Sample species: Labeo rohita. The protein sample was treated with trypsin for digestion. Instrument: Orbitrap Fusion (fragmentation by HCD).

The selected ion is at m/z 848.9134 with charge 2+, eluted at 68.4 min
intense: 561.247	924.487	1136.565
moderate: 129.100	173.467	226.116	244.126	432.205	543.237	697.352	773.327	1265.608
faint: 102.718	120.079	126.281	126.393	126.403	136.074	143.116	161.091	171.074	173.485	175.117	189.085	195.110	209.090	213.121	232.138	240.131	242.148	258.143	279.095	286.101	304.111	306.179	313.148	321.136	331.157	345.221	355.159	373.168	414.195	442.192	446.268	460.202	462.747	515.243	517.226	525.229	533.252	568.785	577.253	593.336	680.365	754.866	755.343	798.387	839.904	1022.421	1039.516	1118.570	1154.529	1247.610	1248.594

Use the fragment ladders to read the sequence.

Given a precursor m/z of 848.9134 and a charge of 2+, the neutral mass equals 1695.812 Da.

y series (read from the C-terminus; start 19.018, water plus a proton):
y1 175.117: +156.099 = R
y2 232.138: +57.021 = G
y3 345.221: +113.083 = L/I
y4 446.268: +101.047 = T
y5 593.336: +147.068 = F
y6 680.365: +87.029 = S
y8 924.487: +244.122 = perhaps F + P, or L/I + M (order unknown)
y9 1039.516: +115.029 = D
y10 1136.565: +97.049 = P
y11 1265.608: +129.043 = E
Last y -> MH+ (whole peptide): 431.21 = a gap, not read here

b-ion ladder, read starting at the N-terminus, from a single proton (1.007):
b2 189.085: +188.078 = perhaps G + M, or S + T (order unknown)
b3 304.111: +115.026 = D
b4 432.205: +128.094 = K
b5 561.247: +129.042 = E
b7 773.327: +212.080 = perhaps D + P (order unknown)

Sequence with mass gaps: [188.078 Da]DKEPD[244.122 Da]SFTLGR. L stands for leucine or isoleucine, which have the same mass.

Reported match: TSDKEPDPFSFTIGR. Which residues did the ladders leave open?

188.078 = TS (calculated 188.080)
244.122 = PF (calculated 244.121)
Its calculated mass is 1695.810 Da, and the precursor gives 1695.812.

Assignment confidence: near certain
Assignments: 175.117 -> y1 | 232.138 -> y2 | 345.221 -> y3 | 446.268 -> y4 | 593.336 -> y5 | 680.365 -> y6 | 924.487 -> y8 | 462.747 -> y8²⁺ | 1039.516 -> y9 | 1136.565 -> y10 | 568.785 -> y10²⁺ | 1265.608 -> y11 | 697.352 -> y12²⁺ | 754.866 -> y13²⁺ | 798.387 -> y14²⁺ | 189.085 -> b2 | 304.111 -> b3 | 432.205 -> b4 | 561.247 -> b5 | 773.327 -> b7 | 171.074 -> b2-H2O | 286.101 -> b3-H2O | 414.195 -> b4-H2O | 543.237 -> b5-H2O | 161.091 -> a2 | 533.252 -> a5 | 839.904 -> p-H2O²⁺ | 240.131 -> KE-H2O internal | 244.126 -> DK internal | 258.143 -> KE internal | 313.148 -> SDK-H2O internal | 331.157 -> SDK internal | 355.159 -> DKE-H2O internal | 373.168 -> DKE internal | 460.202 -> SDKE internal | 120.079 -> immonium F